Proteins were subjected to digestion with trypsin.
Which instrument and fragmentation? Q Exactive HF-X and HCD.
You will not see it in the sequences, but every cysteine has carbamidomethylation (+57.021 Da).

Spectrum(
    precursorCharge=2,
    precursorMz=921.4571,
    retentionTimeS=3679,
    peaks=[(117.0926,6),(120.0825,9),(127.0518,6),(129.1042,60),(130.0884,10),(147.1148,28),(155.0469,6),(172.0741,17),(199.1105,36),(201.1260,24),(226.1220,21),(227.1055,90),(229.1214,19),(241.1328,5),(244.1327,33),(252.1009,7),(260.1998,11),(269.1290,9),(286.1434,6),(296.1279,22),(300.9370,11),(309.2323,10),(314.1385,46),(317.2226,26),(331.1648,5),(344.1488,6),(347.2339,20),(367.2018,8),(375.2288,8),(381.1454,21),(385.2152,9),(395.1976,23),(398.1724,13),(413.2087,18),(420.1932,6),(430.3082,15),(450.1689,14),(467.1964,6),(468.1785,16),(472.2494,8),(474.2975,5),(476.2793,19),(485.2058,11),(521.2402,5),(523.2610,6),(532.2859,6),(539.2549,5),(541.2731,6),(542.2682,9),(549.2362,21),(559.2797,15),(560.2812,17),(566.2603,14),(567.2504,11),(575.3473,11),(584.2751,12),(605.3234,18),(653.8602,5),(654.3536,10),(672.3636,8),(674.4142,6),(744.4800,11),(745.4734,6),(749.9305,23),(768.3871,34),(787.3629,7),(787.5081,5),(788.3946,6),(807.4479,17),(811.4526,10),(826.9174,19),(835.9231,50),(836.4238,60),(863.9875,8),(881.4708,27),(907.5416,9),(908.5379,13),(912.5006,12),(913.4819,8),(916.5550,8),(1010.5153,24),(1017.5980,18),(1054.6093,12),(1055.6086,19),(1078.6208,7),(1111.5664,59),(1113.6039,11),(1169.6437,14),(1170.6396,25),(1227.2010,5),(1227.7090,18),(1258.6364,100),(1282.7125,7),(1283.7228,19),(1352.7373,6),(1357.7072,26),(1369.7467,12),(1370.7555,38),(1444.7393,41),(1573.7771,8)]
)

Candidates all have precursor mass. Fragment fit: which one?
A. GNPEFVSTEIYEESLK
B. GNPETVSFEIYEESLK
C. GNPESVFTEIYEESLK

Option C.

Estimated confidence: almost certain, 99%
Fragment ions:
147.1148 y1
260.1998 y2
347.2339 y3
476.2793 y4
605.3234 y5
768.3871 y6
881.4708 y7
1010.5153 y8
1111.5664 y9
1258.6364 y10
1357.7072 y11
1444.7393 y12
1573.7771 y13
835.9231 y14(2+)
172.0741 b2
269.1290 b3
398.1724 b4
485.2058 b5
584.2751 b6
129.1042 y1-H2O
130.0884 y1-NH3
826.9174 y14-H2O(2+)
155.0469 b2-NH3
252.1009 b3-NH3
381.1454 b4-NH3
467.1964 b5-H2O
468.1785 b5-NH3
566.2603 b6-H2O
567.2504 b6-NH3
241.1328 a3
296.1279 int(PES-H2O)
314.1385 int(PES)
413.2087 int(PESV)
560.2812 int(PESVF)
120.0825 immonium F
836.4238 y14(2+) isotope
Probably co-isolated: DLDKSLDFYTNVLGLK, charge 2, m/z 921.00; its peaks: b2 229.1214, y3 317.2226, b3 344.1488, y4 430.3082, b4 472.2494, b5 559.2797, b6 672.3636, y8 907.5416, y9 1054.6093, y10 1169.6437, y12 1369.7467